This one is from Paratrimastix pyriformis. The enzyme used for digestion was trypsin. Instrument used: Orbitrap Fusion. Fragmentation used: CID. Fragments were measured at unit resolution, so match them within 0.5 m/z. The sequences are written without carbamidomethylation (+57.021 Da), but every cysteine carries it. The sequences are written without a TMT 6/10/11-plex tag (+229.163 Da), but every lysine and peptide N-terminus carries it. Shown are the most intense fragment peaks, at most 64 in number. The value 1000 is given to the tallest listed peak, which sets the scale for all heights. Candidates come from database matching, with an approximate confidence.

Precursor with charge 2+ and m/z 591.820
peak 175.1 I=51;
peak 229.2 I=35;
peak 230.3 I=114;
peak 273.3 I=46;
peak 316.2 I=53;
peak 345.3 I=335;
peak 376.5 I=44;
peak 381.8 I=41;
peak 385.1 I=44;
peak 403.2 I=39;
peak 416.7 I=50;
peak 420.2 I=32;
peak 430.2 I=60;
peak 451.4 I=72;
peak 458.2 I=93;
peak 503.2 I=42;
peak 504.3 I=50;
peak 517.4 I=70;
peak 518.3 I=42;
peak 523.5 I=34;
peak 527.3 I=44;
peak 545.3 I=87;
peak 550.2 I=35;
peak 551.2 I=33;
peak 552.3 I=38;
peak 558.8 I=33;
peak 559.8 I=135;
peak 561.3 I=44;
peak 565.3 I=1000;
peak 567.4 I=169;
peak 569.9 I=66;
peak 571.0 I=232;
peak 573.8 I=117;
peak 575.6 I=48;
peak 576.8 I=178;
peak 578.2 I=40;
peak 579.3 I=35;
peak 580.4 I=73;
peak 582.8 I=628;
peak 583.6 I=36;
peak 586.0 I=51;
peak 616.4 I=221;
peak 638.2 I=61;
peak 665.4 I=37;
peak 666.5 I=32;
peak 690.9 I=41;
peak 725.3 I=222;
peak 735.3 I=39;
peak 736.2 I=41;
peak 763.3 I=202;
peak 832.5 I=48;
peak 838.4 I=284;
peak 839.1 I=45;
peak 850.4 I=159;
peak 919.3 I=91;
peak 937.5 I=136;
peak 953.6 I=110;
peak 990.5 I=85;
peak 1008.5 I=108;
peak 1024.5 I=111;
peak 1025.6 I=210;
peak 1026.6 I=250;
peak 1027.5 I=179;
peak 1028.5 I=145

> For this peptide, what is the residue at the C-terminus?
R = arginine.

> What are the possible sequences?
#1 DISAFSSAR 99%

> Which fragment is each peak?
582.8 is prec-H2O++; 345.3 is b1+; 838.4 is y8+; 725.3 is y7+; 616.4 is b4+; 763.3 is b5+; 567.4 is y5+; 850.4 is b6+; 937.5 is b7+; 1008.5 is b8+; 458.2 is b2+; 919.3 is b7-H2O+; 545.3 is b3+; 990.5 is b8-H2O+; 517.4 is a3+; 430.2 is a2+; 316.2 is y3-NH3+; 175.1 is y1+; 832.5 is b6-H2O+; 527.3 is b3-H2O+; 403.2 is y4-NH3+; 550.2 is y5-NH3+; 420.2 is y4+

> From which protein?
Uncharacterized protein (PAPYR_205, A0ABQ8V1M0), residues 22 to 30.

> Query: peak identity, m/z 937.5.
Identity of m/z 937.5: b7+ - the first 7 residues (DISAFSS), charge 1+.

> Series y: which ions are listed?
y1, y4, y5, y7 and y8.

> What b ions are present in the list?
b1, b2, b3, b4, b5, b6, b7 and b8.